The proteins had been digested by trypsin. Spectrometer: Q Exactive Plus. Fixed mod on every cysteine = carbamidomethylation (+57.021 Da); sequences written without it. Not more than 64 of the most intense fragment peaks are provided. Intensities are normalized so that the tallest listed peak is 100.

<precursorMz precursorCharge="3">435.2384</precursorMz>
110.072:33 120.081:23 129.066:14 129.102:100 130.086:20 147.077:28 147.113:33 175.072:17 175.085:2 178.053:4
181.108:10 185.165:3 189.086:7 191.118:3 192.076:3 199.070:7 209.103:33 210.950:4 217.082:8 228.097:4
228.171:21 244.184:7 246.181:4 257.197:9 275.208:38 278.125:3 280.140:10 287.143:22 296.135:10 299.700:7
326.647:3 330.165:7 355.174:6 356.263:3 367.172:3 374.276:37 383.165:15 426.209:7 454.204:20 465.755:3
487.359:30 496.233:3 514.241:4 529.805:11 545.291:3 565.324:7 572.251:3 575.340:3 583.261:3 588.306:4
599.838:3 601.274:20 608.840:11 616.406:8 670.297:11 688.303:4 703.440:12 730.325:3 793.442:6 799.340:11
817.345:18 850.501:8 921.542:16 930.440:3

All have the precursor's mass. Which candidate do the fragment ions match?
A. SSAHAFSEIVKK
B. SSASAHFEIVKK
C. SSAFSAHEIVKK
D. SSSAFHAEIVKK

SSAHAFSEIVKK, labeled A.

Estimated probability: 0.99
Annotated peaks:
- imm H, 110.072
- imm F, 120.081
- y1-H2O, 129.102
- y1-NH3, 130.086
- a2, 147.077
- y1, 147.113
- b2, 175.072
- internal-AH-CO, 181.108
- internal-SE-CO, 189.086
- internal-SE-H2O, 199.070
- internal-AH, 209.103
- internal-SE, 217.082
- b3-H2O, 228.097
- internal-VK, 228.171
- y4^2+, 244.184
- y2-H2O, 257.197
- y2, 275.208
- internal-SAH-H2O, 278.125
- internal-AHA, 280.140
- internal-SAH, 296.135
- y5-H2O^2+, 299.700
- internal-SEI, 330.165
- a4, 355.174
- y3-H2O, 356.263
- internal-SAHA, 367.172
- y3, 374.276
- b4, 383.165
- a5, 426.209
- b5, 454.204
- y4, 487.359
- y9^2+, 529.805
- y10^2+, 565.324
- b6-H2O, 583.261
- y11-H2O^2+, 599.838
- b6, 601.274
- y11^2+, 608.840
- y5, 616.406
- b7-H2O, 670.297
- b7, 688.303
- y6, 703.440
- b8-H2O, 799.340
- b8, 817.345
- y7, 850.501
- y8, 921.542
- b9, 930.440